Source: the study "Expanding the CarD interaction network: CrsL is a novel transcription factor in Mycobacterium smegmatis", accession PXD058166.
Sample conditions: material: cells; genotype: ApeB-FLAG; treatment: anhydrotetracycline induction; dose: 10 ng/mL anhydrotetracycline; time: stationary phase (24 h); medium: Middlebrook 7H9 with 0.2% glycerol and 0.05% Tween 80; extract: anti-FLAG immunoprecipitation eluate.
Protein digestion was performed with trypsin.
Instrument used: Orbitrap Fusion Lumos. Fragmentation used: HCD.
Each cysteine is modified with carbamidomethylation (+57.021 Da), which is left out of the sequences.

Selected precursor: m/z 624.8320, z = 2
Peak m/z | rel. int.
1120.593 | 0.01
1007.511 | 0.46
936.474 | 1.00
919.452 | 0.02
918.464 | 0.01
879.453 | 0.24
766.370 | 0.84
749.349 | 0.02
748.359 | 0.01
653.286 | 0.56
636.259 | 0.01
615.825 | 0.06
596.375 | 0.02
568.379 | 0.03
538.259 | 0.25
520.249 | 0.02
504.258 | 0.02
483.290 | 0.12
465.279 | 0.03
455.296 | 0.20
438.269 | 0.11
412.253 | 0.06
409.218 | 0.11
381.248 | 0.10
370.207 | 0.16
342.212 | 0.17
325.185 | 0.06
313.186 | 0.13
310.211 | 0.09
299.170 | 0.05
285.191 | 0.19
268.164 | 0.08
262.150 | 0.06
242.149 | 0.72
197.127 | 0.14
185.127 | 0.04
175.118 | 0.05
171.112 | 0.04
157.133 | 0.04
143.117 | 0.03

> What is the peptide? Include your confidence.
AGLAGLLDEFSR (99%)

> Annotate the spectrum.
y1+ = 175.12 | y2+ = 262.15 | y3+ = 409.22 | y4+ = 538.26 | y5+ = 653.29 | y6+ = 766.37 | y7+ = 879.45 | y8+ = 936.47 | y9+ = 1007.51 | y9++ = 504.26 | y10+ = 1120.59 | b3+ = 242.15 | b4+ = 313.19 | b5+ = 370.21 | b6+ = 483.29 | b7+ = 596.38 | y4-H2O+ = 520.25 | y5-NH3+ = 636.26 | y6-H2O+ = 748.36 | y6-NH3+ = 749.35 | y8-H2O+ = 918.46 | y8-NH3+ = 919.45 | b6-H2O+ = 465.28 | a4+ = 285.19 | a5+ = 342.21 | a6+ = 455.30 | a7+ = 568.38 | precursor-H2O++ = 615.83 | int GL-CO = 143.12 | int LA-CO = 157.13 | int GL = 171.11 | int LA = 185.13 | int GLAG = 299.17

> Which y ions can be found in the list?
y1, y2, y3, y4, y5, y6, y7, y8, y9 and y10.

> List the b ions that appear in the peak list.
b3, b4, b5, b6 and b7.

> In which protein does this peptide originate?
Transmembrane protein (MSMEI_3598, I7GA82), residues 43 to 54.

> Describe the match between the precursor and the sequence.
Error in ppm: -1.2 (calculated m/z 624.8328).